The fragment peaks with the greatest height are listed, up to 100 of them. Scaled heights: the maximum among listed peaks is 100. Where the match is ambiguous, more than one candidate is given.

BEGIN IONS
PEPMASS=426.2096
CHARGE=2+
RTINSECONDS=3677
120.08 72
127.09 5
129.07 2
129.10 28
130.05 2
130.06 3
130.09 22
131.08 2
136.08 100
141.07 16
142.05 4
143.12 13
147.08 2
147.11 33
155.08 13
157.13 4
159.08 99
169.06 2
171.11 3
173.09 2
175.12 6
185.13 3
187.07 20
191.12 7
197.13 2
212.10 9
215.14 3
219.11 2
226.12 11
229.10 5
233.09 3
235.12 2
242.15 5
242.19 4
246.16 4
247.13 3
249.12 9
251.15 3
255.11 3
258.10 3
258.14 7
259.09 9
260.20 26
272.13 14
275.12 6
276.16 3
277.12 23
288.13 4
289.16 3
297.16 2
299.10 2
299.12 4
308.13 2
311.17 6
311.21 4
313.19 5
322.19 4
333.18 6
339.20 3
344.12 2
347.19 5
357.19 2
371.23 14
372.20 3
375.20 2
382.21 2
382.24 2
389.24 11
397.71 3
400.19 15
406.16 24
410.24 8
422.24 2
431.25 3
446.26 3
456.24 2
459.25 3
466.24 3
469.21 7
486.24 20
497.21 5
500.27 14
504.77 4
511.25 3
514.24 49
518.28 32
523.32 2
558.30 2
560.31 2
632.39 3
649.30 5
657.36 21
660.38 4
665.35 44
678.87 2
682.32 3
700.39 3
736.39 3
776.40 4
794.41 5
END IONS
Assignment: DAFEELK - almost certain
PTMs: none
Elemental formula: C38H58N8O14
Calculated monoisotopic mass: 850.4072 Da
Precursor mass error: -3.1 ppm
Cleavages seen: 6 of 6
Marked peaks: 120.08 [immonium F], 129.10 [y1-18], 130.09 [y1-17], 147.11 [y1], 159.08 [a2], 169.06 [b2-18], 187.07 [b2], 242.19 [y2-18], 260.20 [y2], 333.18 [y5^2], 371.23 [y3-18], 389.24 [y3], 406.16 [int(FEE)], 500.27 [y4-18], 518.28 [y4], 665.35 [y5], 736.39 [y6]
Apparently also in the isolation window: RDQNYPGAIAIHHPNVAEK [z=5] - 272.13 [b2], 276.16 [y2], 347.19 [y3], 400.19 [b3], 446.26 [y4], 514.24 [b4], 657.36 [y6], 794.41 [y7]

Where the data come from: Sample source (organism): Marchantia polymorpha. Protein digestion was performed with trypsin. MS2 spectra: HCD, acquired on Orbitrap Exploris 480.